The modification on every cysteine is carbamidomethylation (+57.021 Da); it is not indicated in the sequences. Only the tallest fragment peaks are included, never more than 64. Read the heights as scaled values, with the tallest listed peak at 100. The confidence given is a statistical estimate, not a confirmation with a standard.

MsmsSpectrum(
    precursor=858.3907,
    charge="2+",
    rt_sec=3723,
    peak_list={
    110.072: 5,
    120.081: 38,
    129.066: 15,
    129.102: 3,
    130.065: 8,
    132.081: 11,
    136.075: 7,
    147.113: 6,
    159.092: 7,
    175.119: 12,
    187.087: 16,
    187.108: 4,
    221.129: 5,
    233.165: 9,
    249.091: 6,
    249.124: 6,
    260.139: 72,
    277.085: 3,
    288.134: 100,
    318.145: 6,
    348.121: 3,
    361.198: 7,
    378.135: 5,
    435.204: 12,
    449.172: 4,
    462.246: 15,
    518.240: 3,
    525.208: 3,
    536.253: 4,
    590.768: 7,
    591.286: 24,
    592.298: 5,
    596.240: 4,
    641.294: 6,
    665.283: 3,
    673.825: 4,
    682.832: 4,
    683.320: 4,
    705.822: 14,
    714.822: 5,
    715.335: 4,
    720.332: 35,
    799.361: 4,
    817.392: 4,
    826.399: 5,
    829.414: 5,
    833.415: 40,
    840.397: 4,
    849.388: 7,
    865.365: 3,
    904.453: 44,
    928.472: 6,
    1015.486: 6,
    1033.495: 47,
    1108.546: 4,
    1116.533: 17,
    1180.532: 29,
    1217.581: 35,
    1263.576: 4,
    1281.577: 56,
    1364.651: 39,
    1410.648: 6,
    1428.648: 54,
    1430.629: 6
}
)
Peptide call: TWFTM[Oxidation]EALEETWR
P(correct): 0.99
Mods: oxidation on M5
Calculated mass: 1714.7661 Da
Precursor error: +0.4 ppm
Share of listed intensity explained: 84%
Bond coverage: 11 of 12
Precursor neutral mass: 1714.767 Da
Peak assignments: y1 (175.119), y2 (361.198), y3 (462.246), y4 (591.286), y5 (720.332), y6 (833.415), y7 (904.453), y8 (1033.495), y9 (1180.532), y9^2 (590.768), y10 (1281.577), y10^2 (641.294), y11 (1428.648), y11^2 (714.822), b2 (288.134), b3 (435.204), b4 (536.253), y8-18 (1015.486), y9-64 (1116.533), y10-64 (1217.581), y10-18 (1263.576), y11-64 (1364.651), y11-18 (1410.648), y11-64^2 (682.832), y11-18^2 (705.822), y12-17^2 (799.361), b4-18 (518.240), a2 (260.139), precursor-18^2 (849.388), FT-28 internal (221.129), TM[Oxidation] internal (249.091), FT internal (249.124), M[Oxidation]E internal (277.085), M[Oxidation]EA internal (348.121), TM[Oxidation]E internal (378.135), TM[Oxidation]EA internal (449.172), F immonium (120.081), W immonium (159.092)

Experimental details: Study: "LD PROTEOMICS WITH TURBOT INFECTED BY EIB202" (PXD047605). Organism: Scophthalmus maximus. Sample details: material: liver lipid droplets; time: 48 hours post-injection; treatment: PBS injection (control). The sample was digested using trypsin. The spectra come from Q Exactive HF, and fragmentation was by HCD.